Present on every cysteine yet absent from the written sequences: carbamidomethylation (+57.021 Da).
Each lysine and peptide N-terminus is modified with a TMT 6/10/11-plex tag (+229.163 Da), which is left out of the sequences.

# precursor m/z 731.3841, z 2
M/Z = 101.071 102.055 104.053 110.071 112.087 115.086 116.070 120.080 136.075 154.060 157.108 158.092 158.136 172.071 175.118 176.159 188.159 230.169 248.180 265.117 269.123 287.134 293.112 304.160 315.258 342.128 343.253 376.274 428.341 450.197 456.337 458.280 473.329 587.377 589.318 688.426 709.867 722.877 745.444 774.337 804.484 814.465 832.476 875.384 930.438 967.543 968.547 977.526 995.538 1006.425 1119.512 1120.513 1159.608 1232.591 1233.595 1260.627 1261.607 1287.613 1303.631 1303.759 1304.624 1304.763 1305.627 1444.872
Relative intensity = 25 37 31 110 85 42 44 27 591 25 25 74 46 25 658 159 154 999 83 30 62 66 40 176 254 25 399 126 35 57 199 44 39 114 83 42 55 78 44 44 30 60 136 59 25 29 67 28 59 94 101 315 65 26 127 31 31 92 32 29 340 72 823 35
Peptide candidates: {"LLMTGSYYER": "near certain, 99%"}
Mods: only the fixed ones | Chemical formula: C63[13C]4H105N14[15N]O19S | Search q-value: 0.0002 | Source protein: Mab21-like 2 (NEMVEDRAFT_v1g242056, A7S0T1) | Residues: 54-63 | Species: Nematostella vectensis
Explained peaks:
Imm-E	102.055
Imm-M	104.053
Imm-R-NH3	112.087
Imm-Y	136.075
y1-H2O	157.108
y1-NH3	158.092
y1	175.118
tag ion	230.169
internal-YE-CO	265.117
y2-NH3	287.134
internal-YE	293.112
y2	304.160
a1	315.258
b1	343.253
a2	428.341
y3-NH3	450.197
b2	456.337
b3	587.377
b4	688.426
b5	745.444
y6	774.337
a6	804.484
b6-H2O	814.465
b6	832.476
y7	875.384
a7	967.543
b7-H2O	977.526
b7	995.538
y8	1006.425
y9	1119.512

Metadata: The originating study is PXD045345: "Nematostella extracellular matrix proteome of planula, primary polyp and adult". Taxon: Nematostella vectensis. Conditions of this sample: material: decellularized mesoglea (extracellular matrix). Digestion of the proteins employed trypsin. Instrument used: Q Exactive.